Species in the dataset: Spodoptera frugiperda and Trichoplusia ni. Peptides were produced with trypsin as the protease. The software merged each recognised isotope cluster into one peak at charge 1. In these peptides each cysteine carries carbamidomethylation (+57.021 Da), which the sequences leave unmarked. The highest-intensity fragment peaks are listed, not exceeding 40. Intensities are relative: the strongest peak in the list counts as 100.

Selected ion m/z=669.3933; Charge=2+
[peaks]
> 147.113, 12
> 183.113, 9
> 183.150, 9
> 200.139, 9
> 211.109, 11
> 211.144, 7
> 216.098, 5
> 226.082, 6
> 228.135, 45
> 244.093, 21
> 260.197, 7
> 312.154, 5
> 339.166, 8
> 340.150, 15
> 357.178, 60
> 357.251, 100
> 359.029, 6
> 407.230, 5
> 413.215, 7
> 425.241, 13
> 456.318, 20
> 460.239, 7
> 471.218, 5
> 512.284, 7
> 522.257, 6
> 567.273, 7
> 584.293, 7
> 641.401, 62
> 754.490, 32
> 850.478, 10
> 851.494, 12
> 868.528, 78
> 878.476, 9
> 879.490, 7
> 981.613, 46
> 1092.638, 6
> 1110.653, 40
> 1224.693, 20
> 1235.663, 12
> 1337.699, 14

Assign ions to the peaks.
ion	m/z
y1 +K	147.113
y2 +L	260.197
y3 +P	357.251
y4 +V	456.318
y6 +GQ	641.401
y7 +L	754.490
y8 +N	868.528
y9 +L	981.613
y10 +E	1110.653
y11 +N	1224.693
b2 +IN	228.135
b3 +E	357.178
y8-NH3	851.494
y10-H2O	1092.638
b2-NH3	211.109
b3-H2O	339.166
b3-NH3	340.150
b5-NH3	567.273
a2	200.139
internal PL-CO	183.150
internal PL	211.144
internal NE-CO	216.098
internal NE-H2O	226.082
internal NE	244.093
internal NLGQ	413.215
internal NELN	471.218

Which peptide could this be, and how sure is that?
INELNLGQVPLK 0.99

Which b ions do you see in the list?
b2 and b3.